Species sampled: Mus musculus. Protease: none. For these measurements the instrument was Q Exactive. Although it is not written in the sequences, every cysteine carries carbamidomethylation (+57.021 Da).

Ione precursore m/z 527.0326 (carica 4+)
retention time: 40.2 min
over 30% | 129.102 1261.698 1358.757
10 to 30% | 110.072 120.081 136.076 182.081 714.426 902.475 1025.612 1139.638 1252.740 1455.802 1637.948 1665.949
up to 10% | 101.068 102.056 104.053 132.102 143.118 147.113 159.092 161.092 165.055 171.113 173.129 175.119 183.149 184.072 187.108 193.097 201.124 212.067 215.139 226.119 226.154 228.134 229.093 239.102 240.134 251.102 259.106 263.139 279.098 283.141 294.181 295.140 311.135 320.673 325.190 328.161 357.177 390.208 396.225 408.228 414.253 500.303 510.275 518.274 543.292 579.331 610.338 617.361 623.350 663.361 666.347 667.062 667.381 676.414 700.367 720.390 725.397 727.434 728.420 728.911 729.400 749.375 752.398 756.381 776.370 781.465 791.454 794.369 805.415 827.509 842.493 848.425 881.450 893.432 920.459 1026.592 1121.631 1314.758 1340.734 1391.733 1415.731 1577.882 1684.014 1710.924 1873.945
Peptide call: RKEEPPSLRPAPPPISGGGY
Chance of being right: 90%
Monoisotopic mass: 2104.1065 Da
Cleavages seen: 9 of 19
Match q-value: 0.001
Fragment annotation: {"102.06": "immonium E", "136.08": "immonium Y", "173.13": "int. SL-CO", "182.08": "y1", "201.12": "int. SL", "239.10": "y2", "259.11": "int. SGGG", "263.14": "b4-H2O(2+)", "320.67": "b5(2+)", "414.25": "b3", "543.29": "b4", "728.42": "b13(2+)", "1261.70": "b11", "1340.73": "b12-H2O", "1358.76": "b12", "1455.80": "b13", "1637.95": "a15", "1665.95": "b15"}